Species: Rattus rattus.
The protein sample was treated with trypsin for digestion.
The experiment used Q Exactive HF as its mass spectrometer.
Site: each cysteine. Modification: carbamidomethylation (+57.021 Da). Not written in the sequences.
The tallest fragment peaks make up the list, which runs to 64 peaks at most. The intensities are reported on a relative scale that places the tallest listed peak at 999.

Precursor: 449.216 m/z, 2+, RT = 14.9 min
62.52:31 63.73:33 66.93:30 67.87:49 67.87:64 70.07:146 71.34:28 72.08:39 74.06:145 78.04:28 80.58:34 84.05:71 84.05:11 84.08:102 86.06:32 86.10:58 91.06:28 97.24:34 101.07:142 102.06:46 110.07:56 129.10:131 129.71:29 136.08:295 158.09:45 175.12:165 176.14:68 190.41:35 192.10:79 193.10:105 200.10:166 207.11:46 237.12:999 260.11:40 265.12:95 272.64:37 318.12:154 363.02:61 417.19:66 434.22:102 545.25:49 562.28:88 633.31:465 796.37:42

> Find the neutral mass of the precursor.
In daltons, 896.417, from (m/z − 1.00728) × 2.

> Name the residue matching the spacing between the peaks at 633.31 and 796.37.
A difference of 163.06 is observed; it matches tyrosine (Y), residue mass 163.06.

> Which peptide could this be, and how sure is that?
TYAQVCR
ID confidence: confident

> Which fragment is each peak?
72.08 immonium V, 74.06 a1+, 84.05 immonium Q-NH3, 101.07 immonium Q, 136.08 immonium Y, 158.09 y1-NH3+, 175.12 y1+, 200.10 internal AQ, 237.12 a2+, 260.11 internal VC, 265.12 b2+, 318.12 y2-NH3+, 417.19 y3-NH3+, 434.22 y3+, 545.25 y4-NH3+, 562.28 y4+, 633.31 y5+, 796.37 y6+

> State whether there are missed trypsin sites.
No, none.

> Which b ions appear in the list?
b2.

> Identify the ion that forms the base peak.
Peak at m/z 237.12, assigned a2+: the first 2 residues (TY), charge 1+, minus CO.